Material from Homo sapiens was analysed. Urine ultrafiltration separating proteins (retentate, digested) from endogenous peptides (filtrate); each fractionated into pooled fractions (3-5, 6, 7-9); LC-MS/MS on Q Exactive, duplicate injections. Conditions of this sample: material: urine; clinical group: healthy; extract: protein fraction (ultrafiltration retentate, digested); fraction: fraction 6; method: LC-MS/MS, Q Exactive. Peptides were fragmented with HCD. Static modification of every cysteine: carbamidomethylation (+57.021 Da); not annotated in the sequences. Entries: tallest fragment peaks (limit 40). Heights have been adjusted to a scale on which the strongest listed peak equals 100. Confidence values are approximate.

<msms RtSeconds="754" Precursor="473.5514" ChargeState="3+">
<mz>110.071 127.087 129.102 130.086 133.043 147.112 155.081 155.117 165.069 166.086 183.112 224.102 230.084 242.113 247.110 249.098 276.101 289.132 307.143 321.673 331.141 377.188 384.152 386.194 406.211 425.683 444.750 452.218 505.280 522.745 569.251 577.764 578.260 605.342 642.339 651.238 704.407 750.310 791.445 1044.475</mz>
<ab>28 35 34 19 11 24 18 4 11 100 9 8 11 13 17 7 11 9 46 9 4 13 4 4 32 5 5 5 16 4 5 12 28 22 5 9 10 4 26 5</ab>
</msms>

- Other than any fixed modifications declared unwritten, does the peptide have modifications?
  Yes. Mods: oxidation on M2.

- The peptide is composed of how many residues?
  12 residues in total.

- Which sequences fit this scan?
  VM(+15.99)QGTDEHVVCK
Assignment confidence: high

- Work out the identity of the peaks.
  307.143 is y2; 129.102 is y1-18; 406.211 is y3; 110.071 is imm. H; 578.260 is y10-17^2; 147.112 is y1; 130.086 is y1-17; 247.110 is b2; 505.280 is y4; 377.188 is y6-18^2; 577.764 is y10-18^2; 133.043 is imm. C(cam); 276.101 is internal M(+15.99)Q; 183.112 is b2-64; 321.673 is y5^2; 289.132 is y2-18; 642.339 is y5; 1044.475 is y9; 452.218 is precursor-64^3; 386.194 is y6^2; 522.745 is y9^2

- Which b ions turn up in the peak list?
  b2.

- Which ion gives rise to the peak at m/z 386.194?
  Ion: y6^2. m/z: 386.194. Corresponds to the last 6 residues (EHVVCK), charge 2+.